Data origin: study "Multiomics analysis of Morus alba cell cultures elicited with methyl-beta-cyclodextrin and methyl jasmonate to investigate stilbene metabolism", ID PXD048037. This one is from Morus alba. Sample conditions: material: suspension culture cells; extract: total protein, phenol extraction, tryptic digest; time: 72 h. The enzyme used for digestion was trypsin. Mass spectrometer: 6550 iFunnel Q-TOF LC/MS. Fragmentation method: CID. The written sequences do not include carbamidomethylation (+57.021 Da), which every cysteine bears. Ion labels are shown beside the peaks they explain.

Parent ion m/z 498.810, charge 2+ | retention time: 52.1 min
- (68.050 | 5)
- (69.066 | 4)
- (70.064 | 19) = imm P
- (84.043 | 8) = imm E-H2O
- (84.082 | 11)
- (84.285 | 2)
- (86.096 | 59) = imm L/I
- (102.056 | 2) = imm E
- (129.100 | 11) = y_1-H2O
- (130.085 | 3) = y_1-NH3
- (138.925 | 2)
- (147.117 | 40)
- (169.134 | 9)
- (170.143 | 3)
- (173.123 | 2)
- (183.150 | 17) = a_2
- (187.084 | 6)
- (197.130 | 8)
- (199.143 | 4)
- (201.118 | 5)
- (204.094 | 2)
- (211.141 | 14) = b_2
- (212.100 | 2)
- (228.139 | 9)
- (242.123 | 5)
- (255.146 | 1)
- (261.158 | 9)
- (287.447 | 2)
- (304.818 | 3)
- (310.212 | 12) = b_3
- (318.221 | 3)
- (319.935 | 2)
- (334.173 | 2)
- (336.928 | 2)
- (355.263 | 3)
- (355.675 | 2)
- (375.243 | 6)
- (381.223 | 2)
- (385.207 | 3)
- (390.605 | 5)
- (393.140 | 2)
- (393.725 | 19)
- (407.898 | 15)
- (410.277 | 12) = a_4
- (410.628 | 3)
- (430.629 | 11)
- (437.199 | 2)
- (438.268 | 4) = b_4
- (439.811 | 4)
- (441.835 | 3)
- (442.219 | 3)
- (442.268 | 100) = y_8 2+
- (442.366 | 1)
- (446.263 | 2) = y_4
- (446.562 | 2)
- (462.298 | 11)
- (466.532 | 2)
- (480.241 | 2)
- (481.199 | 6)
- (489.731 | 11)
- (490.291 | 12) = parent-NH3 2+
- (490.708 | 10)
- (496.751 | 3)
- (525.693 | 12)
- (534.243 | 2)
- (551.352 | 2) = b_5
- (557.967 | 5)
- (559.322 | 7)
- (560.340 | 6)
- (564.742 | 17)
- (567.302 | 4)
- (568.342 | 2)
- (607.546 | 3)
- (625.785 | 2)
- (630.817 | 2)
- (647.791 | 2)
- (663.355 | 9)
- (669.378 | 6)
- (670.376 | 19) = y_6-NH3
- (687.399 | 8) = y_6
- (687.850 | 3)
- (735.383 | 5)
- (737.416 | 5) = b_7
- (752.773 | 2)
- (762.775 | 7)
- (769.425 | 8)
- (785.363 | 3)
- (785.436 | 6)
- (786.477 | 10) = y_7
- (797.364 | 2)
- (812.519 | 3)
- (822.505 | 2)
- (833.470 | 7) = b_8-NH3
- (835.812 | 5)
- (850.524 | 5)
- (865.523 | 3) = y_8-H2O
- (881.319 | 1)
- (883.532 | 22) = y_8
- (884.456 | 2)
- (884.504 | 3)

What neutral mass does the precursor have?
Using (m/z − 1.00728) × 2, the mass is 995.605 Da.

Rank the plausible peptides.
IPVQIEGLK (confidence 98%)

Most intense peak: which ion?
What appears at m/z 442.268 is y_8 2+, namely the last 8 residues (PVQIEGLK), charge 2+.